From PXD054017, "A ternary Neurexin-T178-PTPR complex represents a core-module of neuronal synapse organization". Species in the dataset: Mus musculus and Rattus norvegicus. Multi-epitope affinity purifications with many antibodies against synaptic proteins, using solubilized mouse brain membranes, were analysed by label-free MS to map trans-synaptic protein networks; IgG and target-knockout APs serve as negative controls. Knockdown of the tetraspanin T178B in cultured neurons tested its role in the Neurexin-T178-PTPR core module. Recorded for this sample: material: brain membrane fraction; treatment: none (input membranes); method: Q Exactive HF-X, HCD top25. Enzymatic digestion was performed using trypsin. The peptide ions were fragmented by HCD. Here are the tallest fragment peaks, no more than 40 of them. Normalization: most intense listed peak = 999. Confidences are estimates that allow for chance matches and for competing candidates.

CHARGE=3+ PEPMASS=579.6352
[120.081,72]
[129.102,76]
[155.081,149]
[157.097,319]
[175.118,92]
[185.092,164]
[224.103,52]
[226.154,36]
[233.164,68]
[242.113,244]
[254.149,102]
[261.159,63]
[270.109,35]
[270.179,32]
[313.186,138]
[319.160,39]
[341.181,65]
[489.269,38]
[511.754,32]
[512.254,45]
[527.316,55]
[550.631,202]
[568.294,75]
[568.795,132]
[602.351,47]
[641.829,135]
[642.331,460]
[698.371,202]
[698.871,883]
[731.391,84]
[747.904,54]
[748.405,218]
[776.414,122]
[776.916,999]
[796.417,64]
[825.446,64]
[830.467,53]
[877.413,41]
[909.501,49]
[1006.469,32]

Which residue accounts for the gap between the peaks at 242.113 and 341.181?
They sit 99.068 apart, and that matches valine (V) (residue mass 99.068).

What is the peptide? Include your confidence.
SPGVLFLQ(+0.98)FGEETRR, probability 95%

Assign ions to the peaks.
m/z 120.08: immonium F
m/z 155.08: PG internal
m/z 157.10: a2
m/z 175.12: y1
m/z 185.09: b2
m/z 224.10: b3-H2O
m/z 233.16: LF-CO internal
m/z 242.11: b3
m/z 254.15: PGV internal
m/z 261.16: LF internal
m/z 270.18: GVL internal
m/z 313.19: a4
m/z 341.18: b4
m/z 512.25: y8(2+)
m/z 550.63: y14(3+)
m/z 568.80: y9(2+)
m/z 642.33: y10(2+)
m/z 698.87: y11(2+)
m/z 748.41: y12(2+)
m/z 776.92: y13(2+)
m/z 825.45: y14(2+)
m/z 877.41: y7-NH3
m/z 1006.47: y8-NH3